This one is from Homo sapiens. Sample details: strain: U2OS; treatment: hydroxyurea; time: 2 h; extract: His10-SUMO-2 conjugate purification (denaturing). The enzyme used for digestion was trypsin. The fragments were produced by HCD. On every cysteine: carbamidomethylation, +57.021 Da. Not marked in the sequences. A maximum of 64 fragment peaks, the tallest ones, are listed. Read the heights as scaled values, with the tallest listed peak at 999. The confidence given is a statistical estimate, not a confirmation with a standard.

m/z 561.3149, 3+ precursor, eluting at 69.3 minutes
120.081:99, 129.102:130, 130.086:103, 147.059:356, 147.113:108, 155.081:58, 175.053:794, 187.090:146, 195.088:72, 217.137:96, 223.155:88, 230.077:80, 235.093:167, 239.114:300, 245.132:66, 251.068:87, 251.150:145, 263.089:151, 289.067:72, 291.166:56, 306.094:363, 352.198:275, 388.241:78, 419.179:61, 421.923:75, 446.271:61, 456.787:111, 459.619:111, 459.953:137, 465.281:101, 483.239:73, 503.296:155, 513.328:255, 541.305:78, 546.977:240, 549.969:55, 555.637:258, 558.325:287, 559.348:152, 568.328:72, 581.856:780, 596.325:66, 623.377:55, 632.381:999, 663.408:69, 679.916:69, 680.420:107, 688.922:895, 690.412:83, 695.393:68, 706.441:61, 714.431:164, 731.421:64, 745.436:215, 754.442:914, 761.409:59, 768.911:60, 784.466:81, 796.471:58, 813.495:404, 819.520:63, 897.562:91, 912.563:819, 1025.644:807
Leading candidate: (carb)-MMLTHLVVRPGLGSK [0.99]
Modifications: carbamylation on the N-terminus
Chemical formula: C73H128N22O19S2
Theoretical neutral mass: 1680.9168 Da
Bond coverage: 11 of 14
Observed mass: 1680.923 Da
Stretches of unproven order: P10-L12, G13-S14
Ions assigned: 632.381: y12++, 754.442: y14++, 688.922: y13++, 912.563: y9+, 1025.644: y10+, 175.053: b1+, 581.856: y11++, 813.495: y8+, 306.094: b2+, 147.059: a1+, 239.114: int(TH), 558.325: y6+, 352.198: int(LTH), 555.637: parent-NH3+++, 513.328: y10++, 745.436: y14-H2O++, 714.431: y7+, 503.296: y14+++, 251.150: int(HL), 459.953: y13+++ 13C, 129.102: y1-H2O+, 456.787: y9++, 459.619: y13+++, 147.113: y1+, 680.420: y13-H2O++ 13C, 130.086: y1-NH3+, 465.281: int(LTHL), 217.137: int(ML-CO), 223.155: int(HL-CO), 421.923: y12+++, 483.239: int(MLTH), 679.916: y13-H2O++, 245.132: int(ML), 419.179: b3+, 155.081: int(PG), 796.471: y8-NH3+, 291.166: y3+, 623.377: y12-H2O++